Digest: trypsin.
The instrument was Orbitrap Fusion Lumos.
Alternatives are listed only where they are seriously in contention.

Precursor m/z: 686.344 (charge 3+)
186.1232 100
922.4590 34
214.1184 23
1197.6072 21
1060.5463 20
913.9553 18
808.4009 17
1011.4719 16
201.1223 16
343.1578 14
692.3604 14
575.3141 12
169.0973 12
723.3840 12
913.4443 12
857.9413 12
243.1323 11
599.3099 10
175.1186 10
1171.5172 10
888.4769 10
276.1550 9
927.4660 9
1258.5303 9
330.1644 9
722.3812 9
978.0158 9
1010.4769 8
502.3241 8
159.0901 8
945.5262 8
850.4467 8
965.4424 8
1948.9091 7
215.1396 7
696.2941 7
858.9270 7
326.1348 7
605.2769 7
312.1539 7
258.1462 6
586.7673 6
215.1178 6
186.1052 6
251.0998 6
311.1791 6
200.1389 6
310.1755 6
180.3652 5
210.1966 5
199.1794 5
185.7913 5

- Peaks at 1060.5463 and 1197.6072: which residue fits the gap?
  The match is histidine (H): gap 137.0609, residue mass 137.0589.

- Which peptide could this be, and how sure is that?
  NVEVTMSVHDEEGKLLEK
Est. probability: 0.99
Next best: none found

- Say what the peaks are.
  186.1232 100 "a2"
922.4590 34 "y16(2+)"
214.1184 23 "b2"
1197.6072 21 "y10"
1060.5463 20 "y9"
913.9553 18 "y16-17(2+)"
808.4009 17 "y14(2+)"
1011.4719 16 "unassigned"
201.1223 16 "int. VT"
343.1578 14 "b3"
692.3604 14 "y12(2+)"
575.3141 12 "unassigned"
169.0973 12 "unassigned"
723.3840 12 "unassigned"
913.4443 12 "y16-18(2+)"
857.9413 12 "y15(2+)"
243.1323 11 "int. LE"
599.3099 10 "y10(2+)"
175.1186 10 "unassigned"
1171.5172 10 "unassigned"
888.4769 10 "unassigned"
276.1550 9 "y2"
927.4660 9 "unassigned"
1258.5303 9 "unassigned"
330.1644 9 "int. EVT"
722.3812 9 "unassigned"
978.0158 9 "unassigned"
1010.4769 8 "unassigned"
502.3241 8 "y4"
159.0901 8 "unassigned"
945.5262 8 "y8"
850.4467 8 "unassigned"
965.4424 8 "unassigned"
1948.9091 7 "unassigned"
215.1396 7 "int. LE-28"
696.2941 7 "unassigned"
858.9270 7 "unassigned"
326.1348 7 "b3-17"
605.2769 7 "unassigned"
312.1539 7 "int. EVT-18"
258.1462 6 "y2-18"
586.7673 6 "unassigned"
215.1178 6 "unassigned"
186.1052 6 "unassigned"
251.0998 6 "unassigned"
311.1791 6 "unassigned"
200.1389 6 "unassigned"
310.1755 6 "unassigned"
180.3652 5 "unassigned"
210.1966 5 "unassigned"
199.1794 5 "unassigned"
185.7913 5 "unassigned"

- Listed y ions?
  y2, y4, y8, y9, y10, y12, y14, y15 and y16.